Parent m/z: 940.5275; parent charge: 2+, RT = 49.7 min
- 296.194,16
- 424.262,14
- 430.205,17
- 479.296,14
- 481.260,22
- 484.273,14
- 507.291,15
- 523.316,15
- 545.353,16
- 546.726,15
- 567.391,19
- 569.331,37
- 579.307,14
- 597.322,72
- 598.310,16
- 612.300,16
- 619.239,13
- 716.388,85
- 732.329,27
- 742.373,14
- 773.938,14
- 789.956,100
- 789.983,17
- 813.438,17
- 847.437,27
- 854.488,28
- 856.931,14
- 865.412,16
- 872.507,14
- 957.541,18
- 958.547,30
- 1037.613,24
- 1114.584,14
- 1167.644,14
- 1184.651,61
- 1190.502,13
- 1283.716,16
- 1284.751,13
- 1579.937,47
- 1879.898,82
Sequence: TAEPVVVQVLQGDNAVLK
Confidence: 90%
Calculated mass: 1879.0415 Da
Precursor error: -0.5 ppm
Bonds covered: 6 of 17
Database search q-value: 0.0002
Protein match: Nucleoside diphosphate kinase (ndk, B8GW43)
Location: 67-84
Precursor neutral mass: 1879.040 Da
Explained peaks: 716.388: y7; 957.541: y9; 1184.651: y11; 1283.716: y12; 789.956: y15 2+; 854.488: y16 2+; 597.322: b6; 1167.644: y11-NH3; 579.307: b6-H2O; 296.194: int. PVV; 523.316: int. PVVVQ

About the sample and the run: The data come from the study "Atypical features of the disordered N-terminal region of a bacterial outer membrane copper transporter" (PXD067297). Organism of origin: Caulobacter vibrioides NA1000. Conditions of this sample: strain: NA1000; medium: PYE. The enzyme used for digestion was trypsin. Instrument: timsTOF Pro.